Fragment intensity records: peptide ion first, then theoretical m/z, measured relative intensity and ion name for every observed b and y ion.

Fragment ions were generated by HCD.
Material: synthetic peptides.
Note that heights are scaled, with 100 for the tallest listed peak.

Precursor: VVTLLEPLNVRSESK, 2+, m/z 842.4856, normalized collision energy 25
147.113	3	y1
199.144	8	b2
234.145	8	y2
300.192	17	b3
413.276	16	b4
450.219	2	y4
515.288	5	y9++
526.360	13	b5
579.809	5	y10++
606.321	4	y5
636.351	7	y11++
655.403	15	b6
692.893	9	y12++
705.389	2	y6
743.417	42	y13++
792.951	5	y14++
819.432	4	y7
932.516	3	y8
1029.569	100	y9
1158.611	44	y10
1234.752	2	b11
1271.695	25	y11
1384.779	5	y12
1450.826	8	b13
1485.827	8	y13
1537.858	1	b14

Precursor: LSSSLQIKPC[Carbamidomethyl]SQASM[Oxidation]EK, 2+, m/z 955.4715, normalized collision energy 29
276.155	9	y2
423.191	6	y3
488.271	11	b5
510.223	10	y4
581.260	8	y5
616.330	25	b6
711.839	6	y12++
729.414	26	b7
768.381	9	y13++
811.897	7	y14++
855.413	12	y15++
857.509	7	b8
1053.434	100	y9
1181.529	51	y10
1294.613	24	y11
1422.672	11	y12

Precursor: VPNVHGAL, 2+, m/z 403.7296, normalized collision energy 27
132.102	12	y1
197.128	4	b2
203.139	4	y2
260.160	2	y3
274.153	1	b5++
302.664	4	b6++
311.171	4	b3
338.182	2	b7++
354.195	100	y7++
397.219	16	y4
496.288	5	y5
547.299	3	b5
604.320	2	b6
610.331	16	y6
675.357	2	b7
707.383	46	y7

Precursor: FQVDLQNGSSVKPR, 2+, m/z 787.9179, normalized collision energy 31
175.119	11	y1
272.172	45	y2
276.134	100	b2
375.203	9	b3
400.267	14	y3
490.230	14	b4
499.335	5	y4
543.307	6	y10++
586.367	6	y5
600.820	6	y11++
650.354	11	y12++
673.399	7	y6
714.384	4	y13++
730.421	27	y7
844.464	60	y8
972.522	52	y9
1085.606	42	y10
1200.633	74	y11
1299.702	63	y12